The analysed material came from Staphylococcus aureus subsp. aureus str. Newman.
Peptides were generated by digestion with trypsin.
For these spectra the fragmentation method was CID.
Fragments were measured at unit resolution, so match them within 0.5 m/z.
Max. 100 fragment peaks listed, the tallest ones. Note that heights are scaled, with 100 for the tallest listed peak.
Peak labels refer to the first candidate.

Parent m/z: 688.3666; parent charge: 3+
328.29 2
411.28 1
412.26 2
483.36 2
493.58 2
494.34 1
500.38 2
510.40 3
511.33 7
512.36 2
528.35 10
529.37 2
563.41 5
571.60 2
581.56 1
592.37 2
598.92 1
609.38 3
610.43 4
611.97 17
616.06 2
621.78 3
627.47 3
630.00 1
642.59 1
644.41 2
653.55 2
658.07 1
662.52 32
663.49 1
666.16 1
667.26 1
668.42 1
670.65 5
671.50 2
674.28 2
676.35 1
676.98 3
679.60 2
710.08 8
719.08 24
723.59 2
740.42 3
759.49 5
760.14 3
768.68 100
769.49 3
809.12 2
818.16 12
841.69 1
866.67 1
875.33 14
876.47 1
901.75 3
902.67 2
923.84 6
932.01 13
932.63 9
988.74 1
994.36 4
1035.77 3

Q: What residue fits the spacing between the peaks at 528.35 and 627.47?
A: The gap comes to 99.12. The residue that fits is valine (V), residue mass 99.07.

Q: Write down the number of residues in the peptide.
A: Residues: 19.

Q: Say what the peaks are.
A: b5 528.35, b5+i 529.37, y10^2 563.41, b6-18 609.38, y11^2 611.97, y17^3 621.78, b6 627.47, y12^2 662.52, y13-18^2 710.08, y13^2 719.08, b7 740.42, y14-18^2 759.49, y14^2 768.68, y15^2 or y7 818.16, y8 875.33, y8+i 876.47, y17^2 932.01

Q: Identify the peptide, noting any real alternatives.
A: SLNNVVLTPHIGNATFEAR(+10) 99%

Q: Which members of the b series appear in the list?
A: b5, b6 and b7.

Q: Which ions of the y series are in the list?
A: y8, y10, y11, y12, y13, y14 and y17.

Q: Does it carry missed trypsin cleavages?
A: Missed sites: 0.